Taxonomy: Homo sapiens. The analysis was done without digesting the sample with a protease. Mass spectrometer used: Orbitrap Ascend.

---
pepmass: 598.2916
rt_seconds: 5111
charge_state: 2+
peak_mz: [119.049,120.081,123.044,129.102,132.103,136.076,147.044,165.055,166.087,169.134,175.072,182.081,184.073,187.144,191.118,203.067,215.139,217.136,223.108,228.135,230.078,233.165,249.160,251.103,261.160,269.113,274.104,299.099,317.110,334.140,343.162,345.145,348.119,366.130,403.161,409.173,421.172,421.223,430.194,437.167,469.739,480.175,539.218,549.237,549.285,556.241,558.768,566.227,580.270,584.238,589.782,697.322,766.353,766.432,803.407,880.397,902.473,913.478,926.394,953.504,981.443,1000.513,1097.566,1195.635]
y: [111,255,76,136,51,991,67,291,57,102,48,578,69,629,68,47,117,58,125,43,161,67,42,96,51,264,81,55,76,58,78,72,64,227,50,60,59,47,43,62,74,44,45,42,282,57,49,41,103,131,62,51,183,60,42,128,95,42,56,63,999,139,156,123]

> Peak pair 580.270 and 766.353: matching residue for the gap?
A difference of 186.083 is observed; it matches tryptophan (W), residue mass 186.079.

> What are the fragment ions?
y1 +F	166.09
y4 +ERE	580.27
y5 +W	766.35
y6 +N	880.40
y7 +T	981.44
b2 +TI	215.14
a2	187.14
prec-NH3^2+	589.78
immonium F	120.08

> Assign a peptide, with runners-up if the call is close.
1) TITNWEREF - 99%
Likely also present: YSDAFLNDSY (2+), giving y1 182.08, b2 251.10, y2 269.11, b3 366.13, b4 437.17, b5 584.24, b6 697.32, b8 926.39